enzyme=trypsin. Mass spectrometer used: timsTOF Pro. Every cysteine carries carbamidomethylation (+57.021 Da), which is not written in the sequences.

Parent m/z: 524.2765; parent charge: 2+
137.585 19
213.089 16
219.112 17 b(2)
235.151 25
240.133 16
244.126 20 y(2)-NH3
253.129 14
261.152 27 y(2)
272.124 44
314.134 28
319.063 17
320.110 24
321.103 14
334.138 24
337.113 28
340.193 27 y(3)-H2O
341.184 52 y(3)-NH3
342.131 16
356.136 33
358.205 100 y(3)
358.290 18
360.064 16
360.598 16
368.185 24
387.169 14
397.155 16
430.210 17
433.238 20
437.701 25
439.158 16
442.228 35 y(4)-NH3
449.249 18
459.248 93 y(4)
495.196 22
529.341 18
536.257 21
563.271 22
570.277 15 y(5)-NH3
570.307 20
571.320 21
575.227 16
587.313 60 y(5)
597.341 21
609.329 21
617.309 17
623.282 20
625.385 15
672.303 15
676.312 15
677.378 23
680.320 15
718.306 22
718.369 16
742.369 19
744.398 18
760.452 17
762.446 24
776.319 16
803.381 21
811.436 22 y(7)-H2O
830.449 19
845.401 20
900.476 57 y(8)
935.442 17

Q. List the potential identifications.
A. FAELQTPNK
Posterior probability: 99%

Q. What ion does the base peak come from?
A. Peak at m/z 358.205, assigned y(3): the last 3 residues (PNK), charge 1+.